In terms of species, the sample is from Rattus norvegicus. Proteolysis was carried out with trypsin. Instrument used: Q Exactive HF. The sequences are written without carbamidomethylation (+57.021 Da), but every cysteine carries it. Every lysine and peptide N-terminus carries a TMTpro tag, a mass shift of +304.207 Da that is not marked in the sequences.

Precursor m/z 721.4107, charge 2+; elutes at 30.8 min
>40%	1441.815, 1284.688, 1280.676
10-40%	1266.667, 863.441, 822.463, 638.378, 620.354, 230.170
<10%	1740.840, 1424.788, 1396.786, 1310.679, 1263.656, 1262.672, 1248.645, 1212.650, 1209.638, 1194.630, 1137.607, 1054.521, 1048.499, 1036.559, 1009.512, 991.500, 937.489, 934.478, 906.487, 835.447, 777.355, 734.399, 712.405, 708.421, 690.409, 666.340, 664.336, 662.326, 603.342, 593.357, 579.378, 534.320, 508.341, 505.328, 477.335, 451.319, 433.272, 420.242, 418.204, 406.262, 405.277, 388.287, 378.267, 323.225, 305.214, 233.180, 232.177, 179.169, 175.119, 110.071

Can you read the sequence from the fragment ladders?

The precursor ion at m/z 721.4107 carries charge 2+, so its neutral mass is 1440.807 Da.

y ions: C-terminus first, starting mass water plus a proton (19.018):
y1 451.319: +432.301 = K(+304.21)
y2 508.341: +57.022 = G
y3 579.378: +71.037 = A
y4 708.421: +129.043 = E
y5 822.463: +114.042 = N
y6 937.489: +115.026 = D
y7 1036.559: +99.070 = V
Beyond the last y ion, up to the whole peptide (MH+): 405.26 = T with the terminal +304.21

b-ion ladder, read starting at the N-terminus, from a single proton (1.007):
b1 406.262: +405.255 = T with the terminal +304.21
b2 505.328: +99.066 = V
b3 620.354: +115.026 = D
b4 734.399: +114.045 = N
b5 863.441: +129.042 = E
b6 934.478: +71.037 = A
b7 991.500: +57.022 = G
Mass difference, last b ion to MH+ minus H2O: 432.30 = K(+304.21)

Record: peptide TVDNEAGK, matched; mass 1440.807 Da, calculated.

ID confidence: secure
Ion assignments: 305.214 intact tag; 378.267 a1; 406.262 b1; 451.319 y1; 477.335 a2; 505.328 b2; 508.341 y2; 579.378 y3; 620.354 b3; 690.409 y4-18; 708.421 y4; 712.405 parent-18^2; 734.399 b4; 822.463 y5; 835.447 a5; 863.441 b5; 906.487 a6; 934.478 b6; 937.489 y6; 991.500 b7; 1036.559 y7; 1441.815 parent